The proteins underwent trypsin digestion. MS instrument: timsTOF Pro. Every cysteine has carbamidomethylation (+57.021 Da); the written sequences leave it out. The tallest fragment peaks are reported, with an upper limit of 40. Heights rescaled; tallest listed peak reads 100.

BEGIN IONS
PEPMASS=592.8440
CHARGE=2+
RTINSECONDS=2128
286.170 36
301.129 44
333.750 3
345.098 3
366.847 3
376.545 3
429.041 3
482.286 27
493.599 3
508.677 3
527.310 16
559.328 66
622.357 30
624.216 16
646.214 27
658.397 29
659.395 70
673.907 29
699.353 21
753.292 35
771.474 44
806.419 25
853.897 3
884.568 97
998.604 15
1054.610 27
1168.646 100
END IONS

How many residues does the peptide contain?
Length: 10 residues.

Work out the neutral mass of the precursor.
A neutral mass of 1183.673 Da follows from (m/z − 1.00728) × 2.

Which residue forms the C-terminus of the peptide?
R = arginine.

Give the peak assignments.
301.13 b2, 527.31 b4, 559.33 y5, 658.40 y6, 771.47 y7, 884.57 y8, 998.60 y9

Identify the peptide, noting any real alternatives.
WNLLVGDIVR, probability 0.99

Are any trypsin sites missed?
There are none.

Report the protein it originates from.
Calcium-transporting ATPase (L914_21162, W2M4E3), residues 166 to 175; it is shared, with other genes numbering 3.

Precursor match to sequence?
Calculated m/z 592.8429 implies an error of +1.8 ppm.

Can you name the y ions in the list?
y5, y6, y7, y8 and y9.